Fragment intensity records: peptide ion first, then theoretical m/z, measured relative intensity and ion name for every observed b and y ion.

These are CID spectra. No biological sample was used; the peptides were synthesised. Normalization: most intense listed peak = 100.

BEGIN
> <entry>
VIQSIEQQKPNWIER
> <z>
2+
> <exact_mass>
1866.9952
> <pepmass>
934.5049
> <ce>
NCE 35
304.162  2 [y2], 341.218  2 [b3], 417.246  3 [y3],
428.250  2 [b4], 471.761  1 [y7(2+)], 535.791  1 [y8(2+)],
541.334  1 [b5], 576.325  1 [b10(2+)], 599.820  1 [y9(2+)],
603.325  4 [y4], 633.346  3 [b11(2+)], 664.341  3 [y10(2+)],
670.377  4 [b6], 717.368  3 [y5], 720.883  3 [y11(2+)],
726.386  2 [b12(2+)], 764.399  10 [y12(2+)], 782.928  1 [b13(2+)],
798.436  6 [b7], 814.421  100 [y6], 828.429  10 [y13(2+)],
847.449  1 [b14(2+)], 884.971  7 [y14(2+)], 926.494  12 [b8],
942.516  19 [y7], 1054.589  4 [b9], 1070.574  14 [y8],
1151.642  2 [b10], 1198.633  21 [y9], 1265.685  2 [b11],
1327.675  28 [y10], 1440.759  5 [y11], 1451.764  2 [b12],
1527.791  7 [y12], 1564.848  1 [b13], 1655.850  1 [y13],
1693.891  6 [b14]
END

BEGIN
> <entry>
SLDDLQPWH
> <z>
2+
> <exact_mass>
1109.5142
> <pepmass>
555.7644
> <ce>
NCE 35
156.077  1 [y1], 201.123  9 [b2], 284.137  2 [y4(2+)],
316.150  5 [b3], 342.156  7 [y2], 398.193  1 [y6(2+)],
431.177  6 [b4], 439.209  100 [y3], 455.706  2 [y7(2+)],
512.248  3 [y8(2+)], 544.261  21 [b5], 567.267  11 [y4],
672.320  48 [b6], 680.352  8 [y5], 769.373  1 [b7],
795.378  8 [y6], 910.405  37 [y7], 955.452  3 [b8],
1023.489  1 [y8]
END

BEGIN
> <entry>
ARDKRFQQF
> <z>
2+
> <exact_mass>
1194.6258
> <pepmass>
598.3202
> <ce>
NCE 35
228.146  13 [b2], 236.137  1 [b4(2+)], 294.145  1 [y2],
314.188  5 [b5(2+)], 343.172  100 [b3], 387.722  9 [b6(2+)],
422.203  6 [y3], 427.238  5 [y6(2+)], 451.751  27 [b7(2+)],
471.267  15 [b4], 484.751  5 [y7(2+)], 515.781  45 [b8(2+)],
569.272  24 [y4], 627.369  10 [b5], 725.373  5 [y5],
774.437  3 [b6], 853.468  93 [y6], 902.495  4 [b7],
968.495  30 [y7]
END

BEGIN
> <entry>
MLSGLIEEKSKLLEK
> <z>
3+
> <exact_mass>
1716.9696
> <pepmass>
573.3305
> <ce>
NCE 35
195.123  1 [y3(2+)], 245.132  16 [b2], 276.155  1 [y2],
315.713  1 [y5(2+)], 332.164  3 [b3], 359.229  1 [y6(2+)],
389.185  2 [b4], 389.239  2 [y3], 423.276  2 [y7(2+)],
487.798  8 [y8(2+)], 501.270  1 [b9(2+)], 502.269  4 [b5],
502.324  4 [y4], 544.786  1 [b10(2+)], 552.319  4 [y9(2+)],
608.834  13 [b11(2+)], 608.861  13 [y10(2+)], 615.353  1 [b6],
630.419  2 [y5], 665.376  4 [b12(2+)], 665.403  4 [y11(2+)],
693.914  17 [y12(2+)], 717.451  3 [y6], 721.918  1 [b13(2+)],
744.396  2 [b7], 786.439  5 [b14(2+)], 793.972  100 [y14(2+)],
845.545  1 [y7], 873.439  1 [b8], 974.588  1 [y8],
1001.534  1 [b9], 1088.566  1 [b10], 1103.631  1 [y9],
1329.799  1 [y11]
END

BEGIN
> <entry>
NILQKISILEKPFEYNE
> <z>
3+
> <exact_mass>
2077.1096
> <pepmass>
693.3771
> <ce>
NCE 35
228.134  6 [b2], 262.103  6 [y2], 299.190  1 [b5(2+)],
341.218  4 [b3], 399.248  1 [b7(2+)], 425.167  8 [y3],
455.790  4 [b8(2+)], 463.716  1 [y7(2+)], 469.277  2 [b4],
512.332  19 [b9(2+)], 528.238  4 [y8(2+)], 554.209  6 [y4],
576.853  11 [b10(2+)], 597.372  5 [b5], 640.900  22 [b11(2+)],
641.322  19 [y10(2+)], 701.278  1 [y5], 710.456  3 [b6],
741.380  1 [y12(2+)], 762.961  14 [b13(2+)], 797.488  6 [b7],
798.330  15 [y6], 805.427  2 [y13(2+)], 827.482  88 [b14(2+)],
869.457  5 [y14(2+)], 909.014  100 [b15(2+)], 910.572  43 [b8],
925.999  55 [y15(2+)], 926.425  55 [y7], 966.035  91 [b16(2+)],
1023.656  6 [b9], 1055.468  11 [y8], 1152.699  12 [b10],
1168.552  3 [y9], 1280.794  1 [b11]
END

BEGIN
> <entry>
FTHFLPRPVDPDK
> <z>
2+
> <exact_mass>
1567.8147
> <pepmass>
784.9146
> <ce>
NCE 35
249.123  1 [b2], 262.140  3 [y2], 335.674  1 [y6(2+)],
359.193  56 [y3], 386.182  10 [b3], 450.248  1 [b7(2+)],
462.251  1 [y8(2+)], 474.219  3 [y4], 533.251  16 [b4],
548.309  1 [b9(2+)], 573.288  2 [y5], 592.327  2 [y10(2+)],
605.822  6 [b10(2+)], 646.335  24 [b5], 654.348  6 [b11(2+)],
660.857  33 [y11(2+)], 670.341  13 [y6], 711.862  18 [b12(2+)],
743.388  5 [b6], 826.442  3 [y7], 899.489  5 [b7],
923.495  53 [y8], 996.541  1 [b8], 1036.579  21 [y9],
1095.610  6 [b9], 1183.647  14 [y10], 1210.637  100 [b10],
1307.690  1 [b11], 1320.706  1 [y11], 1421.754  1 [y12],
1422.716  5 [b12]
END

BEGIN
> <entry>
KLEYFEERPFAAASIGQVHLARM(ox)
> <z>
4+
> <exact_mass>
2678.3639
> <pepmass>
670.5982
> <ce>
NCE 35
197.099  2 [y3(2+)], 215.116  1 [y5(3+)], 242.186  4 [b2],
248.139  1 [y6(3+)], 290.825  1 [y7(3+)], 309.832  1 [y8(3+)],
322.154  20 [y2], 322.171  20 [y5(2+)], 341.184  1 [b5(2+)],
371.229  9 [b3], 371.705  9 [y6(2+)], 376.538  1 [y10(3+)],
393.191  18 [y3], 398.205  1 [b9(3+)], 400.217  1 [y11(3+)],
435.734  1 [y7(2+)], 447.228  3 [b10(3+)], 464.245  10 [y8(2+)],
470.227  1 [b7(2+)], 494.586  2 [b12(3+)], 506.276  31 [y4],
518.265  1 [b13(3+)], 520.787  7 [y9(2+)], 534.292  5 [b4],
547.275  5 [b14(3+)], 548.277  18 [b8(2+)], 564.303  8 [y10(2+)],
580.982  12 [y16(3+)], 584.970  2 [b15(3+)], 596.803  17 [b9(2+)],
603.977  4 [b16(3+)], 623.997  85 [y17(3+)], 635.340  7 [y12(2+)],
643.334  60 [y5], 670.859  1 [y13(2+)], 679.686  3 [b18(3+)],
681.361  8 [b5], 705.856  8 [b11(2+)], 716.034  38 [y19(3+)],
741.375  9 [b12(2+)], 742.403  17 [y6], 744.393  4 [y14(2+)],
763.067  28 [b20(3+)], 770.388  50 [y20(3+)], 776.893  10 [b13(2+)],
786.746  9 [b21(3+)], 792.919  27 [y15(2+)], 810.403  18 [b6],
813.402  100 [y21(3+)], 820.409  40 [b14(2+)], 838.780  6 [b22(3+)],
870.461  8 [y7], 876.951  19 [b15(2+)], 905.462  16 [b16(2+)],
927.483  19 [y8], 935.491  2 [y17(2+)], 939.446  3 [b7],
969.491  44 [b17(2+)], 1000.013  3 [y18(2+)], 1019.026  32 [b18(2+)],
1040.567  4 [y9], 1073.547  3 [y19(2+)], 1087.555  1 [b19(2+)],
1095.547  2 [b8], 1127.599  3 [y10], 1155.078  1 [y20(2+)],
1179.616  1 [b21(2+)], 1192.600  1 [b9], 1198.636  1 [y11],
1219.600  1 [y21(2+)], 1257.666  1 [b22(2+)], 1269.673  1 [y12],
1339.668  1 [b10], 1340.710  1 [y13], 1410.705  1 [b11],
1487.779  1 [y14], 1552.779  1 [b13], 1752.896  1 [b15],
1809.917  1 [b16]
END

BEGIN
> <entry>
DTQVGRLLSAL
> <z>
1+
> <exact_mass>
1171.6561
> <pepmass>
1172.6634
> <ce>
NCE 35
345.140  1 [b3], 403.255  1 [y4], 444.209  1 [b4],
501.230  1 [b5], 516.339  1 [y5], 657.331  4 [b6],
672.440  1 [y6], 729.462  1 [y7], 770.416  1 [b7],
828.530  2 [y8], 883.500  1 [b8], 956.589  2 [y9],
970.532  2 [b9], 1041.569  7 [b10], 1057.636  100 [y10]
END

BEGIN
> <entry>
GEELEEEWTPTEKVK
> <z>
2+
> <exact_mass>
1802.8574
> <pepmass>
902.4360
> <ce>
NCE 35
316.114  8 [b3], 374.276  7 [y3], 429.198  5 [b4],
503.319  4 [y4], 558.241  7 [b5], 559.298  2 [y9(2+)],
604.366  3 [y5], 623.819  4 [y10(2+)], 687.283  9 [b6],
688.341  9 [y11(2+)], 701.419  100 [y6], 744.883  27 [y12(2+)],
802.467  71 [y7], 809.404  34 [y13(2+)], 816.326  14 [b7],
829.383  4 [b14(2+)], 988.546  69 [y8], 1002.405  17 [b8],
1103.453  24 [b9], 1117.589  46 [y9], 1200.505  1 [b10],
1246.631  52 [y10], 1301.553  1 [b11], 1375.674  24 [y11],
1430.596  5 [b12], 1488.758  4 [y12], 1558.691  3 [b13],
1617.801  1 [y13], 1657.759  15 [b14]
END